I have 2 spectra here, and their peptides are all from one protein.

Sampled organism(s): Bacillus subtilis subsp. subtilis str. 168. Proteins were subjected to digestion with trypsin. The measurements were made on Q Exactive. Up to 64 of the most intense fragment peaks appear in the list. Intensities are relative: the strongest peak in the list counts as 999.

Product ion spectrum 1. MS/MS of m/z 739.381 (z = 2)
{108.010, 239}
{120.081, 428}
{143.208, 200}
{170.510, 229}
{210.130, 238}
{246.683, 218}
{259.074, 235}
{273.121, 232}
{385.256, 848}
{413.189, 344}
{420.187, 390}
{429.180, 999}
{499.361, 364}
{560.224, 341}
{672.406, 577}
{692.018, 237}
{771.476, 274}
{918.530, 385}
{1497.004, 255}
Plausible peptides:
  (-17.03)-QM(+15.99)LGMFVSTVPLR: 95%
Assigned peaks: y3 (385.26); y6 (672.41); y7 (771.48); y8 (918.53); b2 (259.07); b4 (429.18); b5 (560.22); Imm-F (120.08)

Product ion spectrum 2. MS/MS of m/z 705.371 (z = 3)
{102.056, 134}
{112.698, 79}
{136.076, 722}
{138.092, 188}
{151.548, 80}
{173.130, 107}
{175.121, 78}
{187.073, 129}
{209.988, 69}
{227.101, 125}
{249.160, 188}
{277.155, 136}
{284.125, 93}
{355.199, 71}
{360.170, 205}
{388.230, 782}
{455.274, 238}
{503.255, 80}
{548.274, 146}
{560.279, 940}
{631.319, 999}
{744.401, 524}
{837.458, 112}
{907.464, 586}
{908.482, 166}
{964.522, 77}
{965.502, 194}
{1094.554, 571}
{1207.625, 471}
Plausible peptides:
  GRLQPEGVAGELYIAGDGVGR: 99%
Assigned peaks: y1 (175.12); y4 (388.23); y5 (503.26); y6 (560.28); y7 (631.32); y8 (744.40); y9 (907.46); b4 (455.27); b8 (837.46); b9 (908.48); b10 (965.50); b11 (1094.55); b12 (1207.63); internal EG (187.07); internal PE (227.10); internal LY-CO (249.16); internal LY (277.16); internal PEG (284.13); Imm-E (102.06); Imm-Y (136.08)

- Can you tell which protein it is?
  Surfactin synthase subunit 1 (srfAA, P27206).